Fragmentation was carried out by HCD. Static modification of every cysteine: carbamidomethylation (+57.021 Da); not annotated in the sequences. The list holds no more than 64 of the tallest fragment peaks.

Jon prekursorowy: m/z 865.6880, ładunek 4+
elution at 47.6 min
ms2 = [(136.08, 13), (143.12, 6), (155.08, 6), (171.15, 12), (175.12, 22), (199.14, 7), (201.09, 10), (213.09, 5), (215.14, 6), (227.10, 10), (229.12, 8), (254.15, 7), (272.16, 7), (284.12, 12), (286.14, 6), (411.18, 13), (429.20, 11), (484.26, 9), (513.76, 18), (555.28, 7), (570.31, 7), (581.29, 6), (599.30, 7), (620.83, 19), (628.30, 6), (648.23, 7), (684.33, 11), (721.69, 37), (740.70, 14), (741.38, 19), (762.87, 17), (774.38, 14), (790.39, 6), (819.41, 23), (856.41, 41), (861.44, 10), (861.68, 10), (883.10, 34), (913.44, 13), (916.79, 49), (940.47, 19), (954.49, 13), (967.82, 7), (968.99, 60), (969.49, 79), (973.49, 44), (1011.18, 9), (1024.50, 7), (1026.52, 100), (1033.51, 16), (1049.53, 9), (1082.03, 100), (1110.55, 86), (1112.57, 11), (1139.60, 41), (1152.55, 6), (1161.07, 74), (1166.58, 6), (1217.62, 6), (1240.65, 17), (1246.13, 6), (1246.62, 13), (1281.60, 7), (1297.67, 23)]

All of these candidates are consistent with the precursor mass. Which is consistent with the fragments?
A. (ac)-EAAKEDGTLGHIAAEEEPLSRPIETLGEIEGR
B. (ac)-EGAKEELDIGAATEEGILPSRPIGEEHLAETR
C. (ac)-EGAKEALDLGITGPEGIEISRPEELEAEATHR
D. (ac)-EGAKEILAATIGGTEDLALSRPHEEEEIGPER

Selected: C, (ac)-EGAKEALDLGITGPEGIEISRPEELEAEATHR. A count of matched b and y ions gives 3 for A, 1 for B, 29 for C and 4 for D.

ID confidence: 0.99
Identified fragments: y1 (175.12) | y4 (484.26) | y6 (684.33) | y11 (1281.60) | y13²⁺ (762.87) | y14²⁺ (819.41) | y16²⁺ (940.47) | y17²⁺ (968.99) | y18²⁺ (1033.51) | y19²⁺ (1082.03) | y19³⁺ (721.69) | y20²⁺ (1110.55) | y20³⁺ (740.70) | y21²⁺ (1161.07) | y21³⁺ (774.38) | y22²⁺ (1217.62) | y23²⁺ (1246.13) | b6 (628.30) | b7 (741.38) | b8 (856.41) | b9 (969.49) | b10 (1026.52) | b10²⁺ (513.76) | b11 (1139.60) | b11²⁺ (570.31) | b12 (1240.65) | b12²⁺ (620.83) | b13 (1297.67) | b25³⁺ (883.10) | y18-H2O²⁺ (1024.50) | y21-NH3²⁺ (1152.55) | b4-NH3 (411.18) | a2 (201.09) | prec-NH3⁴⁺ (861.44) | internal GP (155.08) | internal IT (215.14) | internal PE (227.10) | internal LD (229.12) | internal GIT-H2O (254.15) | internal GIT (272.16) | internal GPE (284.12) | internal DLG (286.14) | internal EALD (429.20) | prec-NH3⁴⁺ iso1 (861.68)